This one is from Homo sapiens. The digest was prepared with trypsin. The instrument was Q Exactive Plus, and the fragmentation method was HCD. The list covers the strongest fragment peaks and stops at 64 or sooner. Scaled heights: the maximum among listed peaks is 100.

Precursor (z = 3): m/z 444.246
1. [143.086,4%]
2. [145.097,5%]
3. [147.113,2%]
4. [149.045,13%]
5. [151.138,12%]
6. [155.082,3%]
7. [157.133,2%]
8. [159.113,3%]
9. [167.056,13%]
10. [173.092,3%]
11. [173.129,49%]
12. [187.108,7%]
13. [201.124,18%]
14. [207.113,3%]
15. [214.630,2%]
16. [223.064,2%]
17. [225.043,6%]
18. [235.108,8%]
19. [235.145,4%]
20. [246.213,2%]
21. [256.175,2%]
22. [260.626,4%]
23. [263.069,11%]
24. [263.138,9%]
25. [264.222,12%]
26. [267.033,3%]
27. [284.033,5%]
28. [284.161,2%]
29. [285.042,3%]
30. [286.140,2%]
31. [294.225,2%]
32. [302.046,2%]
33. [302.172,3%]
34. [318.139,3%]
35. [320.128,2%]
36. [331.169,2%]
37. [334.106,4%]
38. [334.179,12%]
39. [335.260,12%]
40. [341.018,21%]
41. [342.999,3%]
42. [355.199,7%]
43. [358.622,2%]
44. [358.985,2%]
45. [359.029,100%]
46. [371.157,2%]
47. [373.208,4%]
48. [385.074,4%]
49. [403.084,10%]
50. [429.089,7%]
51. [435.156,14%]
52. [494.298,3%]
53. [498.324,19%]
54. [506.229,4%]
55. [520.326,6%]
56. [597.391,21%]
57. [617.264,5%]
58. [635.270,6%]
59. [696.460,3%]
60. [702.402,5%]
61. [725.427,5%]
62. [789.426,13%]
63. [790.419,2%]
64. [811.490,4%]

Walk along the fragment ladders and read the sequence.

The precursor's neutral mass is 1329.716 Da, given m/z 444.246 and charge 3+.

Series: y; read from: C-terminus; start: water plus a proton (19.018):
y1 151.138: +132.120 = K(+4.03)
y2 264.222: +113.084 = L/I
y3 335.260: +71.038 = A
y4 498.324: +163.064 = Y
y5 597.391: +99.067 = V
y6 696.460: +99.069 = V
y7 811.490: +115.030 = D
From the last y ion up to MH+: 519.23 = an unresolved gap

b series, read from the N-terminus, beginning at a proton (1.007):
b2 201.124: +200.117 = a gap that may be L/I + S, or T + V (this step gives no order)
b3 302.172: +101.048 = T
b4 373.208: +71.036 = A
b6 635.270: +262.062 = a gap that may be D + M(+15.99), or M + M (this step gives no order)

Between the cleavages of b 373.208 and y 811.490, by the precursor mass: 147.03 = M(+15.99)

Combined: [200.117]TAM(ox)DVVYALK(+4). These steps give only the mass of each gap. L is written for L/I.

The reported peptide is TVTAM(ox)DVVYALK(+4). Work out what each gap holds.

200.117 = TV (calculated 200.116)
The peptide's calculated mass is 1329.715 Da.

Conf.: 0.99
Fragment annotation:
ion	m/z
y1	151.138
y2	264.222
y3	335.260
y4	498.324
y5	597.391
y6	696.460
y7	811.490
b2	201.124
b3	302.172
b4	373.208
b6	635.270
y2-H2O	246.213
b3-H2O	284.161
b4-H2O	355.199
b6-H2O	617.264
a2	173.129
internal-TAM(ox)	320.128
internal-AM(ox)D	334.106
internal-VYA	334.179
internal-TAM(ox)D	435.156